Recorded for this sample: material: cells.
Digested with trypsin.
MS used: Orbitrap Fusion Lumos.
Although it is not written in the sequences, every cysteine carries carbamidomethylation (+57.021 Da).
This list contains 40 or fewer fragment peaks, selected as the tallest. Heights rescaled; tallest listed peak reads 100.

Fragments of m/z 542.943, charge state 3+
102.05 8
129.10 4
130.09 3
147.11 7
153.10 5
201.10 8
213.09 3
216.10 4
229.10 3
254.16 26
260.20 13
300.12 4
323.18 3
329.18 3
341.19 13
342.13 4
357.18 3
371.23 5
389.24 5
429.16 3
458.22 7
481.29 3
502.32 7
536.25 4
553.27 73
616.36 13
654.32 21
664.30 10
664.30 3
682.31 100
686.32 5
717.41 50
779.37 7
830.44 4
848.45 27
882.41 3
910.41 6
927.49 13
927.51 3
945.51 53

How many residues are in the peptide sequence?
Residue count: 14.

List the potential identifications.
{"RPSPDEPMTNLELK": 0.99}

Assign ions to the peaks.
imm(E) 102.05; y1-H2O 129.10; y1-NH3 130.09; y1 147.11; internal-PM-CO 201.10; internal-PD 213.09; internal-TN 216.10; internal-PM 229.10; b2 254.16; y2 260.20; internal-SPD 300.12; b3-H2O 323.18; internal-TNL 329.18; b3 341.19; internal-PDE 342.13; internal-NLE 357.18; y3-H2O 371.23; y3 389.24; internal-SPDE 429.16; internal-TNLE 458.22; y4 502.32; b5-NH3 536.25; b5 553.27; y5 616.36; a6 654.32; b6-H2O 664.30; b6 682.31; internal-PMTNLE 686.32; y6 717.41; b7 779.37; y7-H2O 830.44; y7 848.45; a8 882.41; b8 910.41; y8-H2O 927.49; y8 945.51

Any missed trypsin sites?
Zero.

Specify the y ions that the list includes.
y1, y2, y3, y4, y5, y6, y7 and y8.

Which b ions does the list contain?
b2, b3, b5, b6, b7 and b8.